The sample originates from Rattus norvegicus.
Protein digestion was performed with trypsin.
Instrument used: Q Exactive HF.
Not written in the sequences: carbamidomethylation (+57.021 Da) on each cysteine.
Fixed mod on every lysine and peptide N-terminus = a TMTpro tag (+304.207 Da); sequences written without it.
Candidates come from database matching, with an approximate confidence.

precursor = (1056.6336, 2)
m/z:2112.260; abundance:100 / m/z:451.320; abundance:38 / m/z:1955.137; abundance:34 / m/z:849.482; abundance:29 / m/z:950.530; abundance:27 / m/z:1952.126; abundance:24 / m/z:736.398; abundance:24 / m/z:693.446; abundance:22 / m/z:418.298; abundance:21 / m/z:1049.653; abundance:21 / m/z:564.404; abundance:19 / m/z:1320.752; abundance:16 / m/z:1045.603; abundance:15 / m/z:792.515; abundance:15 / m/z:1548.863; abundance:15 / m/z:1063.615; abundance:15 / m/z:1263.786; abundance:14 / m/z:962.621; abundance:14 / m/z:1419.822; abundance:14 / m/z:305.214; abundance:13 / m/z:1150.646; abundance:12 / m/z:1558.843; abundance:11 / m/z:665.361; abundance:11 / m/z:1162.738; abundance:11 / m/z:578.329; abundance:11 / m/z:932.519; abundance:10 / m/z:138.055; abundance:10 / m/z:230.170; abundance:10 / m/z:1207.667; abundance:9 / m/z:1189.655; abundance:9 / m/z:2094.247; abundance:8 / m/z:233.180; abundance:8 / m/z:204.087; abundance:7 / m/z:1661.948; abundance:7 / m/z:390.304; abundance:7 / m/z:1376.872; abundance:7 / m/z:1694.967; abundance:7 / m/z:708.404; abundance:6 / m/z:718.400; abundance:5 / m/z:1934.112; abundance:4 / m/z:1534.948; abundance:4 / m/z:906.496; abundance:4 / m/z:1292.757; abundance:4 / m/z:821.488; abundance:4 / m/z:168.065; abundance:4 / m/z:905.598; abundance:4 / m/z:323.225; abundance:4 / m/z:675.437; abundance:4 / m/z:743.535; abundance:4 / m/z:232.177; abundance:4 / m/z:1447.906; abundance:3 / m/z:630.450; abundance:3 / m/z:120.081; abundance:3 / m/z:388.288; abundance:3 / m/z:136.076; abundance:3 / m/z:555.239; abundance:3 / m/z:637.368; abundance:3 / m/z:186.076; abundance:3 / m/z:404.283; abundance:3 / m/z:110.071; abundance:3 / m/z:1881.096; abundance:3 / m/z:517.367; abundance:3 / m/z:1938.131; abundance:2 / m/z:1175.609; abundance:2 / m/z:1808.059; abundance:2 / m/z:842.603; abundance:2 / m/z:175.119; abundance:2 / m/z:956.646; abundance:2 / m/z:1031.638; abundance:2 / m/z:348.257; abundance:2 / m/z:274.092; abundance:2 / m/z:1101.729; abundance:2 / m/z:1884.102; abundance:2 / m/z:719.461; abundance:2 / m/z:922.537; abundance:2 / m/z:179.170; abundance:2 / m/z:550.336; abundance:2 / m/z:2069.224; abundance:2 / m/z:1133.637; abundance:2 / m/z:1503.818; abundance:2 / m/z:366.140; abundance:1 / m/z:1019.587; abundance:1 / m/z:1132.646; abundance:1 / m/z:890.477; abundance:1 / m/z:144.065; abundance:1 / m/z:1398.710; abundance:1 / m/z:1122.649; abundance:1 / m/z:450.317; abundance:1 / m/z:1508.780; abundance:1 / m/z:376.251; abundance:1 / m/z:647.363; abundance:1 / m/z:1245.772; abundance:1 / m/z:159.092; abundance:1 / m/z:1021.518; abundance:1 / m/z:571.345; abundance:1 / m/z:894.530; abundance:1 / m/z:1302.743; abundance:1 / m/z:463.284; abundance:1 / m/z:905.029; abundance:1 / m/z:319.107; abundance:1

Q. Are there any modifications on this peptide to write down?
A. No modification to report.

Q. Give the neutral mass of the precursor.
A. 2111.253 Da, from (m/z − 1.00728) × 2.

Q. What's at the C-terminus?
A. K = lysine.

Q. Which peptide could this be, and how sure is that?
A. LCSALTLSGLVEIK - very strong, 99%

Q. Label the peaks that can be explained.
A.
305.214	whole tag
319.107	int CSA
390.304	a1
418.298	b1
451.320	y1
550.336	a2
564.404	y2
578.329	b2
637.368	a3
665.361	b3
675.437	y3-H2O
693.446	y3
708.404	a4
736.398	b4
792.515	y4
821.488	a5
849.482	b5
905.598	y5
922.537	a6
932.519	b6-H2O
950.530	b6
962.621	y6
1031.638	y7-H2O
1045.603	b7-H2O
1049.653	y7
1063.615	b7
1122.649	a8
1132.646	b8-H2O
1150.646	b8
1162.738	y8
1189.655	b9-H2O
1207.667	b9
1245.772	y9-H2O
1263.786	y9
1292.757	a10
1302.743	b10-H2O
1320.752	b10
1376.872	y10
1419.822	b11
1447.906	y11
1534.948	y12
1548.863	b12
1661.948	b13
1694.967	y13
2112.260	precursor

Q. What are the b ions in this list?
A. b1, b2, b3, b4, b5, b6, b7, b8, b9, b10, b11, b12 and b13.